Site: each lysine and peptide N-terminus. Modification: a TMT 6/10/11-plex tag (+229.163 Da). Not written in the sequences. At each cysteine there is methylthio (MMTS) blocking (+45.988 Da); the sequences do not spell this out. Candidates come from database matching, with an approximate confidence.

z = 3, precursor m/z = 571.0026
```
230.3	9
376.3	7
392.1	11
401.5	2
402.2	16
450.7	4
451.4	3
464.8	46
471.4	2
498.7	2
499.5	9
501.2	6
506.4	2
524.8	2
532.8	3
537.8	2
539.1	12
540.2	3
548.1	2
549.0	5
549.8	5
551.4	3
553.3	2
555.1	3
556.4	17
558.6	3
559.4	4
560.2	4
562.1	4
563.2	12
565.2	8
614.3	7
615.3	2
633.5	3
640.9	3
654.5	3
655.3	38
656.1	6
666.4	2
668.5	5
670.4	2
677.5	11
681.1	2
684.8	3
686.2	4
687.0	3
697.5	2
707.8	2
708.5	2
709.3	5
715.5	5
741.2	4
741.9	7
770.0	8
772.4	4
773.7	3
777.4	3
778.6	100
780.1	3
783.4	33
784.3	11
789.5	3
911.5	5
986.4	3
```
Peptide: GDVLTGRPFYK
How sure: secure
Next best: none found
PTMs: only the fixed ones
Chemical formula: C74[13C]8H129N17[15N]2O20
Calculated monoisotopic mass: 1709.9870 Da
Cleavages seen: 8 of 10
Protein's organism: Homo sapiens
Observed mass: 1709.986 Da
Annotated peaks:
376.3,y(1)
392.1,y(4)^2+
402.2,b(2)
464.8,b(7)^2+
498.7,y(6)^2+
501.2,b(3)
539.1,y(2)
540.2,y(2) iso1
565.2,p-H2O^3+
614.3,b(4)
615.3,b(4) iso1
655.3,y(9)^2+
715.5,b(5)
772.4,b(6)
783.4,y(4)
784.3,y(4) iso1

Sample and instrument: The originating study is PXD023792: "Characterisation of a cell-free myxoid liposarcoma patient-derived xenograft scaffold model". The specimen is from Homo sapiens. Conditions of this sample: material: decellularised tumour scaffold; clinical group: myxoid liposarcoma. The protease used was trypsin. The fragmentation method was CID, and the measurements were made on Orbitrap Fusion. Low-resolution MS/MS; allow 0.5 m/z on fragment masses.